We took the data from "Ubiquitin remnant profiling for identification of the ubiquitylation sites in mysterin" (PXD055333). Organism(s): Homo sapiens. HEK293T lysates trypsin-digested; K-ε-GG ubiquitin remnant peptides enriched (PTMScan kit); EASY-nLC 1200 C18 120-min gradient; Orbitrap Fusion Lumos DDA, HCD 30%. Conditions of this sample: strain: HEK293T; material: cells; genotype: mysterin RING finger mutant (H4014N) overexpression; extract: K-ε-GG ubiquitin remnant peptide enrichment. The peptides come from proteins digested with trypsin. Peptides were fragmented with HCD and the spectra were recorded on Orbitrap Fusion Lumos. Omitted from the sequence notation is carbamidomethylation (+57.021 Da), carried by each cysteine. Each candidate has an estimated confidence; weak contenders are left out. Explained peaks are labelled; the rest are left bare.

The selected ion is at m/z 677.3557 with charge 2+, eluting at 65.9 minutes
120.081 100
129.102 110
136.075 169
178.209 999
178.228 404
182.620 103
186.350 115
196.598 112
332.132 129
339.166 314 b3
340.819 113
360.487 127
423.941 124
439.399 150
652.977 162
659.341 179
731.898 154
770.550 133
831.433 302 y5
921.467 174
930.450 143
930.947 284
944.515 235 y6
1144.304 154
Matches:
1. (-17.03)-QLNALNK(+114.04)NWR	probable, 90%
Modifications: cyclisation to pyroglutamate on the N-terminus and a diglycine remnant of ubiquitin on K7 | Elemental formula: C59H92N20O17 | Calculated monoisotopic mass: 1352.6949 Da | Explained intensity: 17% | Backbone bonds with an ion: 3 of 9 | Taxon: Homo sapiens | Precursor neutral mass: 1352.697 Da | Order taken from the database: Q1-N3, N6-R10